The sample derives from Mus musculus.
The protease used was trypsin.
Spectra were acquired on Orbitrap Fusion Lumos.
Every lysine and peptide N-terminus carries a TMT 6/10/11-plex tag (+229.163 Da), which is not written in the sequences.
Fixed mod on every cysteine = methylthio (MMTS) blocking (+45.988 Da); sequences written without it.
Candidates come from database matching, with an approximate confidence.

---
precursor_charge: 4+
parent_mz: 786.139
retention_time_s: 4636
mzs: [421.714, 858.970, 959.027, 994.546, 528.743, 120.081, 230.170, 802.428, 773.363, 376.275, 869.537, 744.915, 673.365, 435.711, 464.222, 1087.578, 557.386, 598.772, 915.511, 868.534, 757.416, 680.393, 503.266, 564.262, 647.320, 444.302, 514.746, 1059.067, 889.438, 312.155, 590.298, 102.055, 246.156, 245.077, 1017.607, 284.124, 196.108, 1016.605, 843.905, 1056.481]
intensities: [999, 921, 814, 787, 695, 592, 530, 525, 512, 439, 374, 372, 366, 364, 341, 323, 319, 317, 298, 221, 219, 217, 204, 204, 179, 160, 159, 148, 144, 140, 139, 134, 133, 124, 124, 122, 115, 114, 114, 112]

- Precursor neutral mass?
  The calculation (m/z − 1.00728) × 4 returns 3140.527 Da.

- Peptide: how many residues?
  The peptide is 26 residues long.

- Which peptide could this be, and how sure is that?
  SGESGGS[Phospho]PGEASILDELKTDLQGEAR, probability 0.99

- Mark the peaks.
  102.055 -> immonium E; 230.170 -> cleaved tag; 245.077 -> int. DE; 246.156 -> y2+; 284.124 -> int. PGE; 503.266 -> b3+; 590.298 -> b4+; 647.320 -> b5+; 673.365 -> y6+; 680.393 -> y10++; 744.915 -> y11++; 773.363 -> b7-H3PO4+; 802.428 -> y12++; 858.970 -> y13++; 889.438 -> y8+; 915.511 -> y14++; 959.027 -> y15++; 994.546 -> y16++; 1056.481 -> b10-H3PO4+; 1059.067 -> y17++; 1087.578 -> y18++

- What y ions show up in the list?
  y2, y6, y8, y10, y11, y12, y13, y14, y15, y16, y17 and y18.